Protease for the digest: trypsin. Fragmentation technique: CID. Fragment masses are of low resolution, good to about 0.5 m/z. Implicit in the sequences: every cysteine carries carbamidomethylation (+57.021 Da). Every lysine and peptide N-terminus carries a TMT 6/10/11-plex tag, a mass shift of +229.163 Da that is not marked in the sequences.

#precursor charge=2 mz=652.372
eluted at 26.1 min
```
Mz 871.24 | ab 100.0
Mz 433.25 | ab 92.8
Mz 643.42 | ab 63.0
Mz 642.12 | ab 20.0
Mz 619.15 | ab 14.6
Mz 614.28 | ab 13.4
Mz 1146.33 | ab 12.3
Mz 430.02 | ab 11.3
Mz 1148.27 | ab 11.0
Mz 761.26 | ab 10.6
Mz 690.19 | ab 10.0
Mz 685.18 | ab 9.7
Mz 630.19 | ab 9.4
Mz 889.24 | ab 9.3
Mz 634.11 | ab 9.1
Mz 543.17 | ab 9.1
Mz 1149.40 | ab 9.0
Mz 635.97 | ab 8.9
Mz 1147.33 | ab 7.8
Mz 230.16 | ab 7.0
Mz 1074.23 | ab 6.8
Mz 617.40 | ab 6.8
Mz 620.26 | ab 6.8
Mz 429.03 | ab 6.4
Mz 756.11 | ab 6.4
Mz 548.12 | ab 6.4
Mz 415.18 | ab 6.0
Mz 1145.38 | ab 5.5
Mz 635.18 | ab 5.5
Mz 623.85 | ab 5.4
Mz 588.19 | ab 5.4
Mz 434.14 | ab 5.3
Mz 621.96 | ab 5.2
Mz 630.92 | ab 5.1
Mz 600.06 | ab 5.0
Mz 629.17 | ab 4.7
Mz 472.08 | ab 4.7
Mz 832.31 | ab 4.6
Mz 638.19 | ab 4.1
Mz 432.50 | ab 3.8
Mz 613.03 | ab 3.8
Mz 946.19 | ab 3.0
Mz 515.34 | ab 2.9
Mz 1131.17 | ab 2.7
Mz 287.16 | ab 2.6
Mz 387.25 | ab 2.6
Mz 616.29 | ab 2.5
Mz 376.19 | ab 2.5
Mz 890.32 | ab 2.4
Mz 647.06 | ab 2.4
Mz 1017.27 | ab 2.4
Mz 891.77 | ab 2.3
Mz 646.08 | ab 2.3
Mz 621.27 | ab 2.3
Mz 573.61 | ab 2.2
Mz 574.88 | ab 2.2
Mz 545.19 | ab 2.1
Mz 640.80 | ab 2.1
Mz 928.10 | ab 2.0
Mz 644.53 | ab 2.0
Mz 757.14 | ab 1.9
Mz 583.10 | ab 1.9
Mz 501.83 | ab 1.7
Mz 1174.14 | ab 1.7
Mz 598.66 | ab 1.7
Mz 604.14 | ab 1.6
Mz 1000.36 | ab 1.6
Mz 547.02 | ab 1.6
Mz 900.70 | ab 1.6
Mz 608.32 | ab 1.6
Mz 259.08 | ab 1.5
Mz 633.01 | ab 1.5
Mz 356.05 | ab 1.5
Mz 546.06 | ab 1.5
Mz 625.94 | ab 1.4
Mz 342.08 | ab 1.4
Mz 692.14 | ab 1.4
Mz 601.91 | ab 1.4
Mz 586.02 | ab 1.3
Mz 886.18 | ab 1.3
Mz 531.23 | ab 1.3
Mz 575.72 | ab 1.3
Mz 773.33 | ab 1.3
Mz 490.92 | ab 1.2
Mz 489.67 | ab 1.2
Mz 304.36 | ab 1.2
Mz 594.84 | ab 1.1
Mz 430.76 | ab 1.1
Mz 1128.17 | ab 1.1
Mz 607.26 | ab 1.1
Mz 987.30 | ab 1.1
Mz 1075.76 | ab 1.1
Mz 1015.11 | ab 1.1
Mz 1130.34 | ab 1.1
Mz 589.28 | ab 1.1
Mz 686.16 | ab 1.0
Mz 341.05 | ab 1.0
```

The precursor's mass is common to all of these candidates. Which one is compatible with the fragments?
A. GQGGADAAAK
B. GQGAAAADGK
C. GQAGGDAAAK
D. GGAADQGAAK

B. Number of matched b and y ions: 10 for A, 18 for B, 10 for C and 7 for D.

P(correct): 99%
Explained peaks: y1 376.19; y2 433.25; y2 M+1 434.14; b3 472.08; b4 543.17; y3 548.12; b5 614.28; y4 619.15; y4 M+1 620.26; precursor-H2O(2+) 643.42; b6 685.18; b6 M+1 686.16; y5 690.19; b7 756.11; b7 M+1 757.14; y6 761.26; y7 832.31; b8 871.24; y8 889.24; y8 M+1 890.32